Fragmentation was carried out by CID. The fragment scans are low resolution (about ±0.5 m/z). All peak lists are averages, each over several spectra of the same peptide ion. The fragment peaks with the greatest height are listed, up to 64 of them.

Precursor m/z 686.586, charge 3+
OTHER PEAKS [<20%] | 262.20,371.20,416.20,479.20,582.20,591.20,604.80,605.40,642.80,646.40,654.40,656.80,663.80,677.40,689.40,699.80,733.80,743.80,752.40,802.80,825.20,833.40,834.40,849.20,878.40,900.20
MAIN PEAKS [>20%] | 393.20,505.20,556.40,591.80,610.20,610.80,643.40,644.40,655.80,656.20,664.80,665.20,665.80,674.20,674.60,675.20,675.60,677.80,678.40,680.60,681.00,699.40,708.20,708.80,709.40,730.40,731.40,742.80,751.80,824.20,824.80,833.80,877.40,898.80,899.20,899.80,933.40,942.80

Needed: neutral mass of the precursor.
The expression (m/z − 1.00728) × 3 evaluates to 2056.736 Da.

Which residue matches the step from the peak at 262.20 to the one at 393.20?
For a gap of 131.00, the match is methionine (M), with residue mass 131.04.

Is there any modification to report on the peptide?
Yes; carbamidomethylation on C4 and carbamidomethylation on C8.

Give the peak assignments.
262.20: y2+ +SR, 393.20: y3+ +M, 556.40: y4+ +Y, 643.40: y5+ +S, 730.40: y6+ +S, 877.40: y7+ +F, 605.40: y10++ +C(cam)GD, 416.20: b3+ +HYD, 677.40: b5+ +C(cam)T, 849.20: b7+ +GD, 505.20: b8++ +C(cam), 591.20: b10++ +GD, 664.80: b11++ +F, 708.20: b12++ +S, 751.80: b13++ +S, 833.40: b14++ +Y, 898.80: b15++ +M, 942.80: b16++ +S, 699.40: b12-H2O++, 933.40: b16-H2O++, 681.00: parent-H2O+++, 644.40: y5+ M+1, 731.40: y6+ M+1, 878.40: y7+ M+1

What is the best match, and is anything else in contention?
{"HYDC(cam)TGDC(cam)GDFSSYMSR": "99%"}

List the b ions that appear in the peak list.
b3, b5, b7, b8, b10, b11, b12, b13, b14, b15 and b16.